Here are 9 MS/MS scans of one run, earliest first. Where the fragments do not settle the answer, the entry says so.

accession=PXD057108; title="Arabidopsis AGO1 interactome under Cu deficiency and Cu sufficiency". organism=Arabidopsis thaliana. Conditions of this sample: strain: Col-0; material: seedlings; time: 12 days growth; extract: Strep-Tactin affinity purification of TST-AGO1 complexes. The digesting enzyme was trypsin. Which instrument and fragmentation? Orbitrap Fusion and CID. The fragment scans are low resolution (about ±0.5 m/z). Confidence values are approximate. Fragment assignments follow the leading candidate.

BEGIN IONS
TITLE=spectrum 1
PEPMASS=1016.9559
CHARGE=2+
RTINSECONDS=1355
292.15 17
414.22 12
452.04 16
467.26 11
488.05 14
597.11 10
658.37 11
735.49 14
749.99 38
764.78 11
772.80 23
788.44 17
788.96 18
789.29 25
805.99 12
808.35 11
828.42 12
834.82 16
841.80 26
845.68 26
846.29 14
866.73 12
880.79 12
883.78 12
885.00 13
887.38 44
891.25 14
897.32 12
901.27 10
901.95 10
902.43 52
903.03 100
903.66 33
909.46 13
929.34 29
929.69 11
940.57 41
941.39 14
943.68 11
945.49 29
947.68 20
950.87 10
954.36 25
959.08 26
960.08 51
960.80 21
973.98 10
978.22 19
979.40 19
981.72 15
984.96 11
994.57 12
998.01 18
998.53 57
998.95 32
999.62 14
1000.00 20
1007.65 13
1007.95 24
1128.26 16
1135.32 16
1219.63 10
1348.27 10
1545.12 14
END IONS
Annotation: no assignments
Peptide matches: none found

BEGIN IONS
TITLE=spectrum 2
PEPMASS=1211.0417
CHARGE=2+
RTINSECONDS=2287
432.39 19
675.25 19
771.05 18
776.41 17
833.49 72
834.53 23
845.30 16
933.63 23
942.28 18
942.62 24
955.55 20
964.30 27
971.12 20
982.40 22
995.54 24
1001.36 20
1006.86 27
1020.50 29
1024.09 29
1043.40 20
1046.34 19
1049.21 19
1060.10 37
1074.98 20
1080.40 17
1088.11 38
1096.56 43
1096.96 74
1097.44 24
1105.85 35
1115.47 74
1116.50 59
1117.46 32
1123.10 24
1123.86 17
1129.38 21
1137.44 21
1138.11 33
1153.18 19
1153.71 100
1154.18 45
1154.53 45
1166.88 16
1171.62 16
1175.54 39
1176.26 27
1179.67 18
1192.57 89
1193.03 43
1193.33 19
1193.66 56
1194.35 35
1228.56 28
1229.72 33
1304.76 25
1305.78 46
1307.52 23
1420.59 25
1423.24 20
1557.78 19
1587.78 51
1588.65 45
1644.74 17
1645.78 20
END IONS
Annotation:
1192.57: y11
1115.47: b10
833.49: y8
1116.50: b10 isotope
1587.78: b14
1305.78: y12
1588.65: b14 isotope
1088.11: y19^2
1228.56: b11
1420.59: y13
834.53: y8 isotope
982.40: b9-H2O
1645.78: y15 isotope
675.25: b6
432.39: y4
1557.78: y14
942.28: y17^2
776.41: b7
1644.74: y15
Peptide matches:
  SASYEHTSHDLPFDSENAGVEK as its M+1 isotope - confident, 99%
PTMs: none
Calculated mass: 2419.0564 Da
Cleavages seen: 10 of 21
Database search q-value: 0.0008
Order taken from the database: S1-S3, Y4-E5, P12-D14, S15-A18, G19-K22

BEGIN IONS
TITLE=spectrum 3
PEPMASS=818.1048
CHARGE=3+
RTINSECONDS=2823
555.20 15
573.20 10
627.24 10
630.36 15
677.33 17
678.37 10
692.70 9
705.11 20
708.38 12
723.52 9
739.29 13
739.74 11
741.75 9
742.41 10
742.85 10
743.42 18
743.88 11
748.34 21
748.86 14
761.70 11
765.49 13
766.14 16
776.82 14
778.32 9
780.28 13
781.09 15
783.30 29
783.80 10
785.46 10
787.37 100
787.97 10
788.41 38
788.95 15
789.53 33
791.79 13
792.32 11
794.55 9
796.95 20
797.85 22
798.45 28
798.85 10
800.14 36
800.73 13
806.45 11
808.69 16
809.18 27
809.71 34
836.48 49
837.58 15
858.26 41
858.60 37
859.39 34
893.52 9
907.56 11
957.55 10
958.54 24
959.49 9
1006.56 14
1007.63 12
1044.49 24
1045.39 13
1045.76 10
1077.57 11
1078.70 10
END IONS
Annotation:
787.37: y7
836.48: b8
858.26: y8
809.18: y16^2
1044.49: y10
748.34: b15^2 or b7-NH3
705.11: b14^2
555.20: b5
837.58: b8 isotope
765.49: b7
1045.39: y10 isotope
957.55: y9
Peptide matches:
  PSIEKPLAPSTSSLSVAPAESEVR - fairly confident, 90%
PTMs: none
Calculated mass: 2451.2857 Da
Cleavages seen: 7 of 23
Termini: one end was not made by the enzyme
Order taken from the database: P1-K5, P6-L7, P9-L14, P18-R24

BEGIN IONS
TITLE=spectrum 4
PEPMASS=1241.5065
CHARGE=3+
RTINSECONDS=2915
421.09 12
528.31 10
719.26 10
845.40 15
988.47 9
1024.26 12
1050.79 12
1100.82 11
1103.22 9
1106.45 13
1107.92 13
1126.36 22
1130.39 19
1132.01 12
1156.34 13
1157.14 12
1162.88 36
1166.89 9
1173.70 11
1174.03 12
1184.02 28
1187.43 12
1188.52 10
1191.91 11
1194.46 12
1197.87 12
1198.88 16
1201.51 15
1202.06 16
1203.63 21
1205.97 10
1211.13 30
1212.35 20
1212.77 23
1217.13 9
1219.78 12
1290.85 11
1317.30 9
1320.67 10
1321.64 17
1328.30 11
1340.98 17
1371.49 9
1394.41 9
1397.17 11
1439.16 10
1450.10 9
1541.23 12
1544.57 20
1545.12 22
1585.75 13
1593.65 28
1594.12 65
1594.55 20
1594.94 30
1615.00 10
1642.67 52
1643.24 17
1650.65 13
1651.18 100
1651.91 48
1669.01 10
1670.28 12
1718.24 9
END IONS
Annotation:
1594.12: b30^2
1211.13: b34^3
1126.36: b21^2
1544.57: b29^2
845.40: b8
1650.65: b31^2
421.09: y4
1669.01: y31^2
1317.30: y24^2
Peptide matches:
  ELAAEESDGSVKEDDDDDEDSSESGKSEMVNPSFA as its M+2 isotope - tentative, 50%
  ELAAEESDGSVKEDDDDDEDSSESGKSEMVN(deam)PSFA as its M+1 isotope - doubtful, 35%

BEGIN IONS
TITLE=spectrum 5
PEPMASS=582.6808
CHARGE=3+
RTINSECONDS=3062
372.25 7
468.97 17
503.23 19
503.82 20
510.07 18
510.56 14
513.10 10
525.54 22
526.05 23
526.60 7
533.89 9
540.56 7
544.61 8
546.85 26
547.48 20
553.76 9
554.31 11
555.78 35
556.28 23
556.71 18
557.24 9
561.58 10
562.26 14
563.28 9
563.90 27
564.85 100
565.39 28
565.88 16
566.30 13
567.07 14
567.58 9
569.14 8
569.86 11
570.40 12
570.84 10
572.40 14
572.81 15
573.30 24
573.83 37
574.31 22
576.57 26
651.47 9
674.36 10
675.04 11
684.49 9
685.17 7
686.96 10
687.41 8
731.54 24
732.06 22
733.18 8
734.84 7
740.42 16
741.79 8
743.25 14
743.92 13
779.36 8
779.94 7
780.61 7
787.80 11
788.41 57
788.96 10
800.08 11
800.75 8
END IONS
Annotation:
788.41: y13^2
731.54: y12^2
740.42: b7
800.08: b14^2
686.96: b12^2
674.36: y11^2
651.47: y5
553.76: y9^2
Peptide matches:
  GILNKLTPEKYDLLK as its M+1 isotope - fairly confident, 90%
PTMs: none
Calculated mass: 1744.0135 Da
Cleavages seen: 8 of 14
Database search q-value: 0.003
Order taken from the database: G1-I2, K5-L6, P8-K10, Y11-D12

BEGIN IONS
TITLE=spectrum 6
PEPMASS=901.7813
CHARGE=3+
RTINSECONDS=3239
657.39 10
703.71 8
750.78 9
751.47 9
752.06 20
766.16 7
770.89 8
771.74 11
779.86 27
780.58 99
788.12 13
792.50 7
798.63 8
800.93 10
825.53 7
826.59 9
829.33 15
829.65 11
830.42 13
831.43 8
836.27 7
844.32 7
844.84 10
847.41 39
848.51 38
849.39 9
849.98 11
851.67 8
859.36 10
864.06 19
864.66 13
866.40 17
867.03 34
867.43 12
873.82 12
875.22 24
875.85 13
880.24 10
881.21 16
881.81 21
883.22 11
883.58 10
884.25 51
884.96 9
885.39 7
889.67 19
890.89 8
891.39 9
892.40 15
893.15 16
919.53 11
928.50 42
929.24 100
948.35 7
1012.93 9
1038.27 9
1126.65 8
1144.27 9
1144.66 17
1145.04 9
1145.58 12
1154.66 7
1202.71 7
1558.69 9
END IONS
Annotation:
928.50: y18^2
847.41: b8
779.86: y15^2 or b16^2
1144.66: b11
892.40: b18^2
919.53: y8
829.65: y16^2
880.24: y17^2
883.58: b18-H2O^2
750.78: b15^2
1558.69: y15
1126.65: b11-H2O
1202.71: y11
836.27: b17^2
Peptide matches:
  ETM(ox)KNAGVPTVPGSDGLLQSTEEAVR as its M+1 isotope - tentative, 60%

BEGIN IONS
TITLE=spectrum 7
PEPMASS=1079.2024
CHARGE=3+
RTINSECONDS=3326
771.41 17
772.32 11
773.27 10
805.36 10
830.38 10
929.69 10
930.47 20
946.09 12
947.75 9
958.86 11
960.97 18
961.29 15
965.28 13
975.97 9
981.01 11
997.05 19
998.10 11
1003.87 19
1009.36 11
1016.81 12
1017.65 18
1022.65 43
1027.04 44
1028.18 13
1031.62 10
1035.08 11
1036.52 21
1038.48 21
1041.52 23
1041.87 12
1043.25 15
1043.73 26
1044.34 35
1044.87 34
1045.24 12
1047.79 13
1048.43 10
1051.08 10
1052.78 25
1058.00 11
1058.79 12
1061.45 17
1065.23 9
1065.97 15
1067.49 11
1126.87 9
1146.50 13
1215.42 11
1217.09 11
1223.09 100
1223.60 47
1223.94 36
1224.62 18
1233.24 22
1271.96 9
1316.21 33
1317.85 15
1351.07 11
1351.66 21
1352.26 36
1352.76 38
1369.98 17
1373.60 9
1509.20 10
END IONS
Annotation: no assignments
Peptide matches: not identified

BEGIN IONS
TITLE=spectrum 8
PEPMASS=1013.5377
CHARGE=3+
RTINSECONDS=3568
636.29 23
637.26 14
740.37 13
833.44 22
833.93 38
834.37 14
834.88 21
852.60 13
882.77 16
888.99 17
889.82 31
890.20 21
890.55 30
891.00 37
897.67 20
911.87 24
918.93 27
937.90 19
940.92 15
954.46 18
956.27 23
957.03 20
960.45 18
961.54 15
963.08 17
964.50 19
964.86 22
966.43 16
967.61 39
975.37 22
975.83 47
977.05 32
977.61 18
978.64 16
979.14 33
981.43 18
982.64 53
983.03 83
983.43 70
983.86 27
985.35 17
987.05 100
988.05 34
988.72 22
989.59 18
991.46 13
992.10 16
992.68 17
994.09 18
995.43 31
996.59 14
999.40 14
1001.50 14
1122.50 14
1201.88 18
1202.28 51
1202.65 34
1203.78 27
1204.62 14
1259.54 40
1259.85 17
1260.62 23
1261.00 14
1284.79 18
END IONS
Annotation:
1259.54: y11
1202.65: y10
889.82: b16^2
1203.78: y10 isotope
636.29: y5
833.44: b15^2
1201.88: b22^2
852.60: b7
Peptide matches:
  VANKYIYDKDIAISAIGPIQDLPDYNK as its M+1 isotope - leaning, 65%

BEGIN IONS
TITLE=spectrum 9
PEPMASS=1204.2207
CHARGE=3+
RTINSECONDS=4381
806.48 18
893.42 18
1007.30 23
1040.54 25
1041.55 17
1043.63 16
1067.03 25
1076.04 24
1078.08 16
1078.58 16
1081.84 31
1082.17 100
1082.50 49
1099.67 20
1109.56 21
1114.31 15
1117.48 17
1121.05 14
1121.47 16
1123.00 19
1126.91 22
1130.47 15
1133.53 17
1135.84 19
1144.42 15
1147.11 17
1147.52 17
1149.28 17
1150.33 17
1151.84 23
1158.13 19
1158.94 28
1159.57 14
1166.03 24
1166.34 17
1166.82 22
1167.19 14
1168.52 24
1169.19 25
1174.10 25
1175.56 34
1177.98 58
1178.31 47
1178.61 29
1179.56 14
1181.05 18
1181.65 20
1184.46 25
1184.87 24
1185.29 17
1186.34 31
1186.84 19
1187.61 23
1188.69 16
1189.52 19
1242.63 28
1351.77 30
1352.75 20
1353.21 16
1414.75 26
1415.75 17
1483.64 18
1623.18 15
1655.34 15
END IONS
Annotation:
1082.17: y30^3
1351.77: y25^2
1242.63: y12
1414.75: y14
1184.46: b21^2
1040.54: y10
1126.91: b20^2
806.48: y8
893.42: y9
1041.55: y10 isotope
1415.75: y14 isotope
1130.47: y21^2
Peptide matches:
  YSDPTDLDSKVQFTLEHAFGDSDFSPAGTFSAR as its M+2 isotope - tentative, 55%
  YSDPTDLDSKVQ(deam)FTLEHAFGDSDFSPAGTFSAR as its M+1 isotope - doubtful, 20%